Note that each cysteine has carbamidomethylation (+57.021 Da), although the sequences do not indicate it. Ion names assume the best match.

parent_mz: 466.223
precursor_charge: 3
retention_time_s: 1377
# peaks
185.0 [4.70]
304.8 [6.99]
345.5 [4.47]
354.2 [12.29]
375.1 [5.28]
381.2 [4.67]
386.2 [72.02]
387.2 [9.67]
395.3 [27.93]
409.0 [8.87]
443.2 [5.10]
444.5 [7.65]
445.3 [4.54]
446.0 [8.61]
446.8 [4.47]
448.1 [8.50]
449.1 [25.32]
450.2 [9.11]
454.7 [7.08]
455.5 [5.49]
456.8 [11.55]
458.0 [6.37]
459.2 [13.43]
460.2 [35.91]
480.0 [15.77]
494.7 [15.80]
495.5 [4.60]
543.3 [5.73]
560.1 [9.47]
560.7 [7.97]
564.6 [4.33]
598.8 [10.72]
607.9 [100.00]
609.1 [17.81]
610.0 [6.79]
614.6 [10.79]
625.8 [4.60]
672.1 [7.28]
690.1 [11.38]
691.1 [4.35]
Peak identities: 607.9 y5 | 386.2 b7-H2O 2+ | 460.2 p-H2O 3+ | 395.3 b7 2+ | 609.1 y5 iso1 | 494.7 b9 2+ or y9-H2O 2+ | 480.0 y4 | 459.2 b8 2+ | 354.2 y6 2+ | 690.1 b6 | 409.0 y3 | 446.0 y8 2+ | 625.8 b11 2+ | 691.1 b6 iso1
Ranked matches:
* RFSDPSVQADM[Oxidation]K | favoured, 70%
* RFSDPSVQSDMK | outside chance, 30%
Measured neutral mass: 1395.647 Da

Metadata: The proteins underwent trypsin digestion. Note that fragmentation was by CID. Low-resolution MS/MS; allow 0.5 m/z on fragment masses.